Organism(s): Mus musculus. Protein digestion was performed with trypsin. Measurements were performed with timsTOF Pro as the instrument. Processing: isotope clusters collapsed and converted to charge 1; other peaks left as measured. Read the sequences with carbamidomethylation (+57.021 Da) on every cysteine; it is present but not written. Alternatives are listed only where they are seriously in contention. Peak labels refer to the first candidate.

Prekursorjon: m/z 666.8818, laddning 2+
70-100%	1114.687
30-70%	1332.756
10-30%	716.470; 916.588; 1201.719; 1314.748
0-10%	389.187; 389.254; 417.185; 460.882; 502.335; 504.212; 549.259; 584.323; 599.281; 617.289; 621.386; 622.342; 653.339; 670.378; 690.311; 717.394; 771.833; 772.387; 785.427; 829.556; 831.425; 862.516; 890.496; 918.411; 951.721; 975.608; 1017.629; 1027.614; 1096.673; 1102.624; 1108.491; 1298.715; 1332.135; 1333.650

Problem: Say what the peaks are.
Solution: 389.187 a4; 389.254 y3; 417.185 b4; 502.335 y4; 504.212 b5; 599.281 b6-H2O; 617.289 b6; 716.470 y5; 829.556 y6; 831.425 b7; 916.588 y7; 1017.629 y8; 1096.673 y9-H2O; 1114.687 y9; 1201.719 y10; 1332.756 p

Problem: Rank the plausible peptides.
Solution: MSPTSLK(+86.04)ITLR (prob. 90%)

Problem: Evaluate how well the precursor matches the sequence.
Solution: The mass error is +0.6 ppm, as the calculated m/z is 666.8814.

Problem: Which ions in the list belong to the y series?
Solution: y3, y4, y5, y6, y7, y8, y9 and y10.